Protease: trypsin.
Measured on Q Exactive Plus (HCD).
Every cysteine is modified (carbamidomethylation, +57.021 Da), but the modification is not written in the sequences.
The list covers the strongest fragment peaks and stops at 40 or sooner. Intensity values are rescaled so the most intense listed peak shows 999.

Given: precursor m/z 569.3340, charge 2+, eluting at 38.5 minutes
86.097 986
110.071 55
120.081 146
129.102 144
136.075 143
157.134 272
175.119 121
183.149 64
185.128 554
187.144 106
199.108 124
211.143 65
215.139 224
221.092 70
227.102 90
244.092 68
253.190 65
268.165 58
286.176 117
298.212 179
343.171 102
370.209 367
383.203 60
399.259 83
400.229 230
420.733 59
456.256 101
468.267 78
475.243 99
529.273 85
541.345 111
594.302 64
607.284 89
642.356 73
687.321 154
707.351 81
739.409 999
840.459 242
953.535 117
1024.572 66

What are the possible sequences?
LALTPLEPQR, 0.99

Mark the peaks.
* 86.097 = immonium L/I
* 157.134 = a2
* 175.119 = y1
* 183.149 = PL-CO internal
* 185.128 = b2
* 187.144 = LT-CO internal
* 199.108 = TP internal
* 211.143 = PL internal
* 215.139 = LT internal
* 227.102 = EP internal
* 268.165 = ALT-H2O internal
* 286.176 = ALT internal
* 298.212 = b3
* 370.209 = y6++
* 383.203 = y3-NH3
* 399.259 = b4
* 400.229 = y3
* 420.733 = y7++
* 468.267 = y8-H2O++
* 529.273 = y4
* 642.356 = y5
* 739.409 = y6
* 840.459 = y7
* 953.535 = y8
* 1024.572 = y9

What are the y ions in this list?
y1, y3, y4, y5, y6, y7, y8 and y9.

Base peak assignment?
The peak at m/z 739.409 belongs to y6, i.e. the last 6 residues (PLEPQR), charge 1+.